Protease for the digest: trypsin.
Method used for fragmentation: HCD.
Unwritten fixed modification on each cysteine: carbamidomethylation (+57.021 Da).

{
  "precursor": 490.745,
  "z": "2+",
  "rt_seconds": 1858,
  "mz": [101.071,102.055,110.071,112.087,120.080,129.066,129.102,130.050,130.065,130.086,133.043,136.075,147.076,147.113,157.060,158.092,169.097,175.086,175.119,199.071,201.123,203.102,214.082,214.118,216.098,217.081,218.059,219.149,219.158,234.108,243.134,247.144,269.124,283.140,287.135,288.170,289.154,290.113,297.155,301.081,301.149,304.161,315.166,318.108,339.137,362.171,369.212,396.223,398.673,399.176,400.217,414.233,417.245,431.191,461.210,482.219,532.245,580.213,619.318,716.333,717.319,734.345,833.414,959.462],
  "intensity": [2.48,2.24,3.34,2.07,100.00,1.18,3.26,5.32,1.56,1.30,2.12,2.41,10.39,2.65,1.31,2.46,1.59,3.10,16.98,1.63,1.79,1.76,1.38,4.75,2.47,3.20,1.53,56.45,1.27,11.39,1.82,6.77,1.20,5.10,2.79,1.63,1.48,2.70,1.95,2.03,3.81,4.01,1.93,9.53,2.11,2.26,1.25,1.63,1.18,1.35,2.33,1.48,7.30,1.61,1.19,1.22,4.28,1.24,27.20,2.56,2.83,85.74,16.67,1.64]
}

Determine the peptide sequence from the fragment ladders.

Precursor m/z 490.745, charge 2+, neutral mass 979.475 Da.

The y ions, taken from the C-terminus, build up from water plus a proton (19.018):
y1 175.119: +156.101 = R
y2 304.161: +129.042 = E
y3 417.245: +113.084 = L/I
y ion 619.318: +202.073 = a mass that would fit A + M, or D + S
y ion 734.345: +115.027 = D
y ion 833.414: +99.069 = V
Delta (MH+ - last y): 147.07 = F

b series, read from the N-terminus, starting from a proton (1.007):
b2 247.144: +246.137 = a mass that would fit F + V
b3 362.171: +115.027 = D

So far the sequence reads FVD[gap 202.073]LER, with masses in place of the unread parts. Leu and Ile weigh the same, so both are written L.

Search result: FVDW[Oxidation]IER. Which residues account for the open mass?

W[Oxidation] weighs 202.074, for the gap of 202.073.
Its calculated mass is 979.476 Da, and the precursor gives 979.475.

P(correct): 90%
Ion assignments: 175.119 = y1; 304.161 = y2; 417.245 = y3; 619.318 = y4; 734.345 = y5; 833.414 = y6; 247.144 = b2; 362.171 = b3; 158.092 = y1-NH3; 287.135 = y2-NH3; 400.217 = y3-NH3; 716.333 = y5-H2O; 717.319 = y5-NH3; 219.149 = a2; 243.134 = IE internal; 290.113 = DW[Oxidation]-CO internal; 318.108 = DW[Oxidation] internal; 431.191 = DW[Oxidation]I internal; 102.055 = immonium E; 112.087 = immonium R-NH3; 120.080 = immonium F